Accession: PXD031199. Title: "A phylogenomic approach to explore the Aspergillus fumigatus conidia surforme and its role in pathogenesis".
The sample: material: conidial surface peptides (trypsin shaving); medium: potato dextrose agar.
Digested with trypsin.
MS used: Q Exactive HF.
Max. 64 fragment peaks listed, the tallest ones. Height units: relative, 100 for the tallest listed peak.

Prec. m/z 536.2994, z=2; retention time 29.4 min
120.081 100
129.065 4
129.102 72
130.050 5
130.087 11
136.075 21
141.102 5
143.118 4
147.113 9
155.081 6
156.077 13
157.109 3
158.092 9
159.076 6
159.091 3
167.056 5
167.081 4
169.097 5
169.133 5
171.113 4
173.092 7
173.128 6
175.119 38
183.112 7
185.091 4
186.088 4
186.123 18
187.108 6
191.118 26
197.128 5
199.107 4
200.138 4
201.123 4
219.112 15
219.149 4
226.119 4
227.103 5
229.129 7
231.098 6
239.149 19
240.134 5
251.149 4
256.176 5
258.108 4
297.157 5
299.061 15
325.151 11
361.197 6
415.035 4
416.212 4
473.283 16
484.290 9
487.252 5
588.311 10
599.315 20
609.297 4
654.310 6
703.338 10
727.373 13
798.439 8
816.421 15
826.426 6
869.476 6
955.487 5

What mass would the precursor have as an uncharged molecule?
Computed: 1070.584 Da. Method: (m/z − 1.00728) × 2.

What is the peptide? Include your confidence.
VRLDDQVAR
Est. probability: 99%

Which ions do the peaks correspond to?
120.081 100 unassigned
129.065 4 unassigned
129.102 72 unassigned
130.050 5 unassigned
130.087 11 unassigned
136.075 21 unassigned
141.102 5 unassigned
143.118 4 unassigned
147.113 9 unassigned
155.081 6 unassigned
156.077 13 unassigned
157.109 3 y1-H2O
158.092 9 y1-NH3
159.076 6 unassigned
159.091 3 unassigned
167.056 5 unassigned
167.081 4 unassigned
169.097 5 unassigned
169.133 5 unassigned
171.113 4 unassigned
173.092 7 unassigned
173.128 6 unassigned
175.119 38 y1
183.112 7 unassigned
185.091 4 unassigned
186.088 4 unassigned
186.123 18 unassigned
187.108 6 unassigned
191.118 26 unassigned
197.128 5 unassigned
199.107 4 unassigned
200.138 4 unassigned
201.123 4 unassigned
219.112 15 unassigned
219.149 4 unassigned
226.119 4 unassigned
227.103 5 unassigned
229.129 7 y2-NH3
231.098 6 unassigned
239.149 19 b2-NH3
240.134 5 unassigned
251.149 4 unassigned
256.176 5 b2
258.108 4 unassigned
297.157 5 unassigned
299.061 15 unassigned
325.151 11 unassigned
361.197 6 unassigned
415.035 4 unassigned
416.212 4 unassigned
473.283 16 y4
484.290 9 b4
487.252 5 unassigned
588.311 10 y5
599.315 20 b5
609.297 4 unassigned
654.310 6 unassigned
703.338 10 y6
727.373 13 b6
798.439 8 unassigned
816.421 15 y7
826.426 6 unassigned
869.476 6 unassigned
955.487 5 y8-NH3

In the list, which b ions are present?
b2, b4, b5 and b6.